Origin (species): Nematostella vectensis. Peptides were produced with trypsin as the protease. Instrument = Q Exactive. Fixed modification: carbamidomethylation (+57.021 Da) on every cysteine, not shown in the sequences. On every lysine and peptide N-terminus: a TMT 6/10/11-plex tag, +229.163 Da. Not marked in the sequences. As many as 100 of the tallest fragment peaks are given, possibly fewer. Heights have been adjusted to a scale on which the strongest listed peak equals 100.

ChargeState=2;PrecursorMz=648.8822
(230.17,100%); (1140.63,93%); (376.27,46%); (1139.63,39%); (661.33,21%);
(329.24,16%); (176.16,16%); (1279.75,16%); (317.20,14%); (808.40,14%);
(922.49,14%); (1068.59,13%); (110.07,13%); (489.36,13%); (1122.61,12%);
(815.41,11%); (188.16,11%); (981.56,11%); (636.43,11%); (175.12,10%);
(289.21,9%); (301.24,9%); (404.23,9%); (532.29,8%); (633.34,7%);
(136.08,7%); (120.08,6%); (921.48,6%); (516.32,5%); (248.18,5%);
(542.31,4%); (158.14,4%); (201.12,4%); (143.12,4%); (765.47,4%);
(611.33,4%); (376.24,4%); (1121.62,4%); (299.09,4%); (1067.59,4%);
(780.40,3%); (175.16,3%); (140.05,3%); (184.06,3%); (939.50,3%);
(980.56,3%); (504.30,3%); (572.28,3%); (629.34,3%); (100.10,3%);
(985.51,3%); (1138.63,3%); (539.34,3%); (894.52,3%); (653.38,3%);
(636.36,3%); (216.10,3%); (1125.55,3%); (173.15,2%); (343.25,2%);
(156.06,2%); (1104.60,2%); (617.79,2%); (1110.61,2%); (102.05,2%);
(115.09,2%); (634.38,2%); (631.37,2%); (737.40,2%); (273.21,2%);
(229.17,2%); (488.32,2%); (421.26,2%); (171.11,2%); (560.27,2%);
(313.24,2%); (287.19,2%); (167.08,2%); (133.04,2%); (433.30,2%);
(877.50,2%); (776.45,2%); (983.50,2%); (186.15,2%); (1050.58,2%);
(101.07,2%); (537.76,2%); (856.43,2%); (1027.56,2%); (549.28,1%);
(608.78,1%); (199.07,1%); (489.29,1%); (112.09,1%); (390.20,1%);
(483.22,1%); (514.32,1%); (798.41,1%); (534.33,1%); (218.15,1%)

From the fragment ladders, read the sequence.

With m/z 648.8822 and charge 2+, the precursor has a neutral mass of 1295.750 Da.

The y ions, taken from the C-terminus, build up from water plus a proton (19.018):
y1 376.27: +357.25 = K(+229.16)
y2 489.36: +113.09 = L/I
y3 636.43: +147.07 = F
y4 765.47: +129.04 = E
y6 980.56: +215.09 = a mass that would fit N + T, or Q + S
Step from the last y ion to MH+: 316.20 = S with the terminal +229.16

From the N-terminus, the b series, with one proton (1.007) as its origin:
b1 317.20: +316.19 = S with the terminal +229.16
b2 404.23: +87.03 = S
b3 532.29: +128.06 = Q
b4 661.33: +129.04 = E
b5 808.40: +147.07 = F
b6 921.48: +113.08 = L/I
Difference between MH+ less water and the last b ion: 357.27 = K(+229.16)

Calculated mass 1295.749 Da; matched peptide SSQEFLK. Note that the steps do not separate L from I.

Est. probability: 99%
Assignments: {"y1": 376.27, "y2": 489.36, "y3": 636.43, "y4": 765.47, "y6": 980.56, "b1": 317.20, "b2": 404.23, "b3": 532.29, "b4": 661.33, "b5": 808.40, "b6": 921.48, "a1": 289.21, "a2": 376.24, "a3": 504.30, "a4": 633.34, "internal EFL": 390.20, "immonium Q": 101.07, "immonium E": 102.05, "immonium F": 120.08, "cleaved tag": 230.17}